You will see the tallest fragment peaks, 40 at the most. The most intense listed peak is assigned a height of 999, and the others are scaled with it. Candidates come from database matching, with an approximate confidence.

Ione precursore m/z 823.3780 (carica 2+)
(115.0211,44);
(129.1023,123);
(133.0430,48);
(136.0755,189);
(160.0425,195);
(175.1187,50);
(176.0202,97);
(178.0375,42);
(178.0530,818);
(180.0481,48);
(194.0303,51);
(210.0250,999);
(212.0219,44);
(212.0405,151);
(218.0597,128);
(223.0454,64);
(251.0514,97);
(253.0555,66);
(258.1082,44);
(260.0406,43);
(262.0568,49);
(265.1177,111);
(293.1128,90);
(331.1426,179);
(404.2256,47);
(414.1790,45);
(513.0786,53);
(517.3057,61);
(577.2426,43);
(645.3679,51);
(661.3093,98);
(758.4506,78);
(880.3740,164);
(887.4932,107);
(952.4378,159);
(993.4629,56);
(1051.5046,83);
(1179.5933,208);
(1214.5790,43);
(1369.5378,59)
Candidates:
#1 C[+57.0215]GLTYVYQKEGAQE: 90%
Modified residues: carbamidomethylation on C1
Precursor mass error: -2.4 ppm
Matched intensity: 21%
Protein match: Ubiquitin-ribosomal protein eS31y fusion protein (RPS27AB, P59232)
Location: 144-157
Neutral mass: 1644.741 Da
Ions assigned: 133.0430 (a1) | 136.0755 (Y immonium) | 218.0597 (b2) | 258.1082 (y2-H2O) | 331.1426 (b3) | 414.1790 (b4-H2O) | 577.2426 (b5-H2O) | 661.3093 (y6) | 952.4378 (y8) | 1051.5046 (y9) | 1214.5790 (y10)

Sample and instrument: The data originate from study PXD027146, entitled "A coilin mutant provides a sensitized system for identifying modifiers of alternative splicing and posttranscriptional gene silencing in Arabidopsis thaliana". The sample was sourced from Arabidopsis thaliana. Experimental condition: strain: Col-0; material: seedlings; time: 2 weeks old. Peptides were generated by digestion with trypsin. The measurements used Q Exactive as the mass spectrometer and HCD for fragmentation.